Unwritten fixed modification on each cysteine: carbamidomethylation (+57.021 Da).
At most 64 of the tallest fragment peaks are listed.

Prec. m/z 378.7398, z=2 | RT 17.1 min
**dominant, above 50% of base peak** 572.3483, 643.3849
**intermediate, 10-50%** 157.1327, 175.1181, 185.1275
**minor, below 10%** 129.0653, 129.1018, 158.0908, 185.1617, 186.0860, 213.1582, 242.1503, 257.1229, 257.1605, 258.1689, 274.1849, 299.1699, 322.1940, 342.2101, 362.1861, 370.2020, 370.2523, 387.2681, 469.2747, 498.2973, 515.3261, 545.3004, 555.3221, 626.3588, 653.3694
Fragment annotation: 643.38 = y(6), 572.35 = y(5), 157.13 = a(2), 185.13 = b(2), 175.12 = y(1), 387.27 = y(3), 186.09 = internal GQ, 515.33 = y(4), 257.16 = y(2)-17, 555.32 = y(5)-17, 626.36 = y(6)-17, 257.12 = internal AGQ, 299.17 = internal GQI, 274.18 = y(2), 498.30 = y(4)-17, 129.07 = internal AG, 158.09 = y(1)-17, 242.15 = b(3), 322.19 = y(6)^2, 370.20 = b(4), 213.16 = internal IV, 342.21 = a(4), 258.17 = y(4)^2
Putative IDs:
1. IAGQIVR (confidence 99%)
Modifications: none
Chemical formula: C33H61N11O9
Theoretical neutral mass: 755.4654 Da
Precursor error: -0.4 ppm
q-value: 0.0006
Residues whose order the peaks leave open: none

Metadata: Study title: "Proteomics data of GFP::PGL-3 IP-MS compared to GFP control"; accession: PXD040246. Derived from Caenorhabditis elegans. Peptides were generated by digestion with trypsin. Fragmentation: HCD; instrument: Orbitrap Exploris 480.